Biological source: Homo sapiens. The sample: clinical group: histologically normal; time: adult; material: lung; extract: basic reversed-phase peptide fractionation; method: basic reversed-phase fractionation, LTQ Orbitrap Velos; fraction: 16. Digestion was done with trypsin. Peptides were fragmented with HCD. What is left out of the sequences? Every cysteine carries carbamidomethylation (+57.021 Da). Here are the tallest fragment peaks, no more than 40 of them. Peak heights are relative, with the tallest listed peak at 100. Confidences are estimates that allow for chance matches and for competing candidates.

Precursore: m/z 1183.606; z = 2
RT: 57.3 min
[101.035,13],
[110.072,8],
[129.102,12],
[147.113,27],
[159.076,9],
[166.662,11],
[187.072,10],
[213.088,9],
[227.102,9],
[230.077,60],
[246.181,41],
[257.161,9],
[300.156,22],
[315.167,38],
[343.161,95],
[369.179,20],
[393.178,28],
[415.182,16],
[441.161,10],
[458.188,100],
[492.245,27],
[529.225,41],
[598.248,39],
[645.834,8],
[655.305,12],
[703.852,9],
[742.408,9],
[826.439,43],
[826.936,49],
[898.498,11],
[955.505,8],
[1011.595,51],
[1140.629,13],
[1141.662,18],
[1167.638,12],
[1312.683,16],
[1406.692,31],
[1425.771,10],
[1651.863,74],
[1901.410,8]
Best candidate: (carb)-GEIDASVPELEGDLRGPQVDVK
Est. probability: 0.99
Share of listed intensity explained: 76%
Species: Homo sapiens
Assigned peaks:
[101.035,13] [b1],
[110.072,8] [none],
[129.102,12] [y1-H2O],
[147.113,27] [y1],
[159.076,9] [internal AS],
[166.662,11] [none],
[187.072,10] [internal DA],
[213.088,9] [none],
[227.102,9] [internal PE],
[230.077,60] [b2],
[246.181,41] [y2],
[257.161,9] [none],
[300.156,22] [internal IDA],
[315.167,38] [a3],
[343.161,95] [b3],
[369.179,20] [none],
[393.178,28] [none],
[415.182,16] [internal LEGD],
[441.161,10] [none],
[458.188,100] [b4],
[492.245,27] [none],
[529.225,41] [b5],
[598.248,39] [b6-H2O],
[645.834,8] [none],
[655.305,12] [none],
[703.852,9] [none],
[742.408,9] [y7],
[826.439,43] [y15^2],
[826.936,49] [y15^2 iso1],
[898.498,11] [none],
[955.505,8] [none],
[1011.595,51] [y9],
[1140.629,13] [none],
[1141.662,18] [none],
[1167.638,12] [none],
[1312.683,16] [y12],
[1406.692,31] [none],
[1425.771,10] [y13],
[1651.863,74] [y15],
[1901.410,8] [none]